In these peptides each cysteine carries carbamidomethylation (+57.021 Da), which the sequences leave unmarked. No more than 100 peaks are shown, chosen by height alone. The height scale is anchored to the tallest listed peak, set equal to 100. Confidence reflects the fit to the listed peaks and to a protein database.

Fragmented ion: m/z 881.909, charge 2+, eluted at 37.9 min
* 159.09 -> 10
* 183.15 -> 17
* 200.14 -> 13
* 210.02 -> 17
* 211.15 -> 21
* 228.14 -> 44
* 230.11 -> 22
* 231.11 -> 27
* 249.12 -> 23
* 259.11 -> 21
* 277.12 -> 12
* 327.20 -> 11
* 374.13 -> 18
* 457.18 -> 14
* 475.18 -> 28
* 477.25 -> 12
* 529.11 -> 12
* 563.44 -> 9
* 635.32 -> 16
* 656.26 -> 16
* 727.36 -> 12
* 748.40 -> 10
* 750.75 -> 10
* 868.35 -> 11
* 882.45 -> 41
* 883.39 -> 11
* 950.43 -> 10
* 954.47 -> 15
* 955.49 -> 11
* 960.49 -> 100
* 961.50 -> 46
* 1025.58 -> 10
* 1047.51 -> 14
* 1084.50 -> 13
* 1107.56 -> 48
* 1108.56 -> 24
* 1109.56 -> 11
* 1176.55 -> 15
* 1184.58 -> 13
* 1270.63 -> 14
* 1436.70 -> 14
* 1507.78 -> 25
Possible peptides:
#1 EFDTYFPDISACLGK | very strong, 99%
Mods: only the fixed ones
Monoisotopic mass: 1761.7920 Da
Matched intensity: 47%
Backbone bonds with an ion: 7 of 14
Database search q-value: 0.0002
Measured neutral mass: 1761.803 Da
Residues whose order the peaks leave open: E1-F2, D3-T4, P7-D8, S10-A11, C12-K15
Labelled peaks: 960.49 -> y(9), 1107.56 -> y(10), 961.50 -> y(9) iso1, 475.18 -> b(4)-H2O, 1108.56 -> y(10) iso1, 249.12 -> a(2), 259.11 -> b(2)-H2O, 374.13 -> b(3)-H2O, 656.26 -> b(5), 635.32 -> y(6), 1270.63 -> y(11), 477.25 -> y(4), 277.12 -> b(2), 1109.56 -> y(10) iso2, 748.40 -> y(7)

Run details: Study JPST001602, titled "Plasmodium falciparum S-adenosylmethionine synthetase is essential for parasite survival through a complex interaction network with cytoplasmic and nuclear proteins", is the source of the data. Recorded for this sample: organism: Plasmodium falciparum; strain: NF54; extract: streptavidin pull-down of biotinylated proteins; method: nanoLC-MS/MS Orbitrap Exploris 480 DDA positive mode. Protease for the digest: trypsin. Tandem mass spectra were obtained by HCD.